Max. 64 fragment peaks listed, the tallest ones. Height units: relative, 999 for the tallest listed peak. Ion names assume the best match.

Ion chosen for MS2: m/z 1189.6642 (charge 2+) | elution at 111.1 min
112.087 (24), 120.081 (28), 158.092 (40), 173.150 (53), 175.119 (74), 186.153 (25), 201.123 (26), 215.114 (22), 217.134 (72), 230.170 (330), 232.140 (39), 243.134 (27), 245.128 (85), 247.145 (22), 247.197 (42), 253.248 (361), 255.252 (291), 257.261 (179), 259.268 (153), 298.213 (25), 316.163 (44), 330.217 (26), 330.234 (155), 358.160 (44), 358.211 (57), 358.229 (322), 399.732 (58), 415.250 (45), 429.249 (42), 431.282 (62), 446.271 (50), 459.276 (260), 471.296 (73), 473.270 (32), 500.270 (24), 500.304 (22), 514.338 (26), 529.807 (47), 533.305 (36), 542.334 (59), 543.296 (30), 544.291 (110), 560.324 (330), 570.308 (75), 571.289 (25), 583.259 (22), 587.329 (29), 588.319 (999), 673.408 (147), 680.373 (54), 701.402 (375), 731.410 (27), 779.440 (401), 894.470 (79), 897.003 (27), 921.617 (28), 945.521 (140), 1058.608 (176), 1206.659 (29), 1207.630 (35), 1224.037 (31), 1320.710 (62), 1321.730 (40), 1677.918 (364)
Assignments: 175.119 = y1 +R | 232.140 = y2 +G | 446.271 = y4 +IT | 533.305 = y5 +S | 680.373 = y6 +F | 779.440 = y7 +V | 894.470 = y8 +D | 1207.630 = y11 +AIE | 1320.710 = y12 +L | 1677.918 = y15 +PFL | 358.229 = b1 +[TMT6plex]-Q | 459.276 = b2 +T | 588.319 = b3 +E | 701.402 = b4 +L | 945.521 = b6 +PF | 1058.608 = b7 +L | 158.092 = y1-NH3 | 215.114 = y2-NH3 | 316.163 = y3-NH3 | 429.249 = y4-NH3 | 570.308 = b3-H2O | 571.289 = b3-NH3 | 330.234 = a1 | 431.282 = a2 | 560.324 = a3 | 673.408 = a4 | 201.123 = int SI | 217.134 = int PF-CO | 243.134 = int EL | 245.128 = int PF | 247.145 = int VF | 298.213 = int LLA | 358.160 = int IED | 358.211 = int LPF | 471.296 = int LPFL | 542.334 = int PFLLA | 112.087 = Imm-R-NH3 | 120.081 = Imm-F | 230.170 = intact tag
Putative peptide: [TMT6plex]-QTELPFLLAIEDVFSITGR
Conf.: 0.99
Could also be: n/a
Modified residues: a TMT 6/10/11-plex tag on the N-terminus; Formula: C107[13C]4H177N24[15N]O32; Error: +1.8 ppm; Matched intensity: 75%; Bonds covered: 14 of 18; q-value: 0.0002; Protein: Elongation factor Tu (KIW84_053455, A0A9D4WT90); Protein positions: 295-313; Species: Pisum sativum; Measured neutral mass: 2377.314 Da; Order not fixed by the main ion series: P5-F6, A9-E11, I16-T17

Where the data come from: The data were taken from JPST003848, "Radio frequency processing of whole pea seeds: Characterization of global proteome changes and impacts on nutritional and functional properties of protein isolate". Source species: Lathyrus oleraceus subsp. oleraceus. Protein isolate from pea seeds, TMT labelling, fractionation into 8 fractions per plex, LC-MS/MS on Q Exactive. Experimental condition: material: seed protein isolate. Peptides were generated by digestion with trypsin. Which instrument? Q Exactive.